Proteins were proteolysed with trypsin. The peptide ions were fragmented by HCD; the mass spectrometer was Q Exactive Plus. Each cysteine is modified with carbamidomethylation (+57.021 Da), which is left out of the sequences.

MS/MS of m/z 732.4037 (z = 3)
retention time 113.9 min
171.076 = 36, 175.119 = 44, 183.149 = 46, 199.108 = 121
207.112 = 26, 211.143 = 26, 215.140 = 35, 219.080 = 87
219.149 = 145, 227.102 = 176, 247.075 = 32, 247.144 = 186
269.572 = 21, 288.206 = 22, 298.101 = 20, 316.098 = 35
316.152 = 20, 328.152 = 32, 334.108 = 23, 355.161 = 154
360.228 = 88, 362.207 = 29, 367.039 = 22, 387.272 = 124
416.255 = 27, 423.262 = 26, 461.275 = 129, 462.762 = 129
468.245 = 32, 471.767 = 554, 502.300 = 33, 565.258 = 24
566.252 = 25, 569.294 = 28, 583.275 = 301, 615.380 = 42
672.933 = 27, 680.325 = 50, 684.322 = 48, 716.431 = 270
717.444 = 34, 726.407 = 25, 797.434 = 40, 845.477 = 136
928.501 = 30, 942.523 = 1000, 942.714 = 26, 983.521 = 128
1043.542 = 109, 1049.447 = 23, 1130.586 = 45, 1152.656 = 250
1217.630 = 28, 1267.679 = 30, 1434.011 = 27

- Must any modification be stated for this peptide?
  No, none.

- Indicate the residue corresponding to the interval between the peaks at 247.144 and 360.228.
  The match is leucine or isoleucine (L/I): gap 113.084, residue mass 113.084.

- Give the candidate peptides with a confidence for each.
  VFLTPEQIDPLPETIDVIR
Confidence in the match: 99%

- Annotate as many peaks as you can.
  942.523  y8
471.767  y8²⁺
583.275  internal PEQID
716.431  y6
1152.656  y10
247.144  b2
227.102  internal PE
355.161  internal PEQ
219.149  a2
845.477  y7
461.275  b4
462.762  y8-H2O²⁺
387.272  y3
199.108  internal TP
1043.542  b9
360.228  b3
680.325  internal PEQIDP
183.149  internal PL-CO
175.119  y1
615.380  y5
215.140  internal LT
502.300  y4
468.245  internal PEQI
328.152  internal TPE
1267.679  y11
362.207  internal FLT
211.143  internal PL
726.407  parent-H2O³⁺
288.206  y2
Apparently also in the isolation window: DMSFGEAFGVYIK [z=2] - b2 247.075, b3 334.108, y3 423.262, y9 983.521, y10 1130.586